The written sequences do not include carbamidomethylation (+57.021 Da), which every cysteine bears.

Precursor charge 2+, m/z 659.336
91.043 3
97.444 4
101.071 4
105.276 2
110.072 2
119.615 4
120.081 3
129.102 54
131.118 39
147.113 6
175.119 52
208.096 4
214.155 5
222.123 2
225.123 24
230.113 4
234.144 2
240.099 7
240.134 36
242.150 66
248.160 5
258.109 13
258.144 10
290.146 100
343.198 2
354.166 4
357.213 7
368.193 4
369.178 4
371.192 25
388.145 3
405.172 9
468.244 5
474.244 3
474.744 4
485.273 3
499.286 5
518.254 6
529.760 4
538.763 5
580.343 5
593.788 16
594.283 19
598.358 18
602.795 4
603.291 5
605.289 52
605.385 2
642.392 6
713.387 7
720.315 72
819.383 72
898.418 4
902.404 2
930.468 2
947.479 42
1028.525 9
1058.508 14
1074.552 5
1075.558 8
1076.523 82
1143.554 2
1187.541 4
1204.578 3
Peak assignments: 175.119 [y1]; 290.146 [y2]; 405.172 [y3]; 518.254 [y4]; 605.289 [y5]; 720.315 [y6]; 819.383 [y7]; 947.479 [y8]; 474.244 [y8(2+)]; 1076.523 [y9]; 538.763 [y9(2+)]; 1204.578 [y10]; 602.795 [y10(2+)]; 242.150 [b2]; 371.192 [b3]; 499.286 [b4]; 598.358 [b5]; 713.387 [b6]; 1028.525 [b9]; 1143.554 [b10]; 388.145 [y3-17]; 1058.508 [y9-18]; 529.760 [y9-18(2+)]; 593.788 [y10-18(2+)]; 594.283 [y10-17(2+)]; 225.123 [b2-17]; 354.166 [b3-17]; 580.343 [b5-18]; 214.155 [a2]; 343.198 [a3]; 230.113 [int QE-28]; 240.099 [int QE-18]; 240.134 [int EK-18]; 258.109 [int QE]; 258.144 [int EK]; 357.213 [int EKV]; 485.273 [int QEKV]; 101.071 [immonium Q]; 474.744 [y8(2+) 13C]; 603.291 [y10(2+) 13C]
Peptide candidates:
* IQEKVDSIDDR - 99%
Intensity explained: 82%
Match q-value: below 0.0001
Protein match: Spectrin beta chain, non-erythrocytic 1 (Sptbn1, Q62261)
Protein's organism: Mus musculus
Order not shown by the fragments: none

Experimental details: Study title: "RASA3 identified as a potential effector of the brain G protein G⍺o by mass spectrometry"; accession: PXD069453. In terms of species, the sample is from Mus musculus. Conditions of this sample: material: whole brain lysate immunoprecipitate; treatment: anti-Gαo IP, GTPγS; dose: 100 µM nucleotide; extract: gel plug in-gel tryptic digest. Proteolytic enzyme: trypsin. Setup: Q Exactive Plus, HCD.